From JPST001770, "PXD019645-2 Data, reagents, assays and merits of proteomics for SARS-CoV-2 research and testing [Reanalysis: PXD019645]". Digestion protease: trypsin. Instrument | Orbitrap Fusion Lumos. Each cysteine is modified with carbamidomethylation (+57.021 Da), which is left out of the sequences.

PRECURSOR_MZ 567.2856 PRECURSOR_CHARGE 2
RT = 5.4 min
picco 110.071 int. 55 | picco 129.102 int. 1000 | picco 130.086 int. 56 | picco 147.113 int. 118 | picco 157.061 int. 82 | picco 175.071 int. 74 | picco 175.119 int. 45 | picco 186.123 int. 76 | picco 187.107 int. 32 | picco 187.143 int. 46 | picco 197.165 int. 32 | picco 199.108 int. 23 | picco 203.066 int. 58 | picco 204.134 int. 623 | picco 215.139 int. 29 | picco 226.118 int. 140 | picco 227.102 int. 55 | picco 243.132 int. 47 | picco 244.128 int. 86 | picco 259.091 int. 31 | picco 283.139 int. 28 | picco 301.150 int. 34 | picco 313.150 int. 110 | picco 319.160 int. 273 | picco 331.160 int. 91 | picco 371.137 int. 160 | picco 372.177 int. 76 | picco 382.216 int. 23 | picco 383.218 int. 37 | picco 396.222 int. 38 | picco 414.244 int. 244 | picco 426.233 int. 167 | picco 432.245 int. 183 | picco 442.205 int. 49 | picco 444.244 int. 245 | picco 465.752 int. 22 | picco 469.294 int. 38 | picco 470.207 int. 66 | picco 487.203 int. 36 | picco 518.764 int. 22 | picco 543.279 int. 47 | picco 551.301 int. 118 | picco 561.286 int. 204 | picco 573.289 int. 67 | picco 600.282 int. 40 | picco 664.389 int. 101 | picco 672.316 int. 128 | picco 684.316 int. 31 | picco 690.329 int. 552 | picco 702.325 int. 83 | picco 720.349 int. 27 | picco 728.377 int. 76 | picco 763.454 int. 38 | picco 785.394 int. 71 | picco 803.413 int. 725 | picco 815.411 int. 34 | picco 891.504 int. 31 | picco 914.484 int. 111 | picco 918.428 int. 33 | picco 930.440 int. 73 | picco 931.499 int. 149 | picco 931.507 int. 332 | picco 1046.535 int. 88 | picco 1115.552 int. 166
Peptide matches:
- SDKLEELDGK (high, 99%)
Chemical formula: C47H80N12O20; Calculated monoisotopic mass: 1132.5612 Da; Bond coverage: 9 of 9; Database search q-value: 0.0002; Precursor neutral mass: 1132.557 Da
Fragment matches:
129.10: y1-H2O
803.41: y7
204.13: y2
690.33: y6
931.51: y8
319.16: y3
444.24: b4
561.29: y5
432.25: y4
426.23: b4-H2O
672.32: y6-H2O
147.11: y1
914.48: y8-NH3
313.15: b3-H2O
331.16: b3
1046.54: y9
244.13: internal DK
702.33: b6
186.12: y2-H2O
372.18: internal LEE
175.07: a2
930.44: b8
573.29: b5
203.07: b2
130.09: y1-NH3
543.28: y5-H2O
243.13: internal LE
487.20: internal EELD
301.15: y3-H2O
815.41: b7
187.11: y2-NH3
259.09: internal EE
684.32: b6-H2O
215.14: internal LE-CO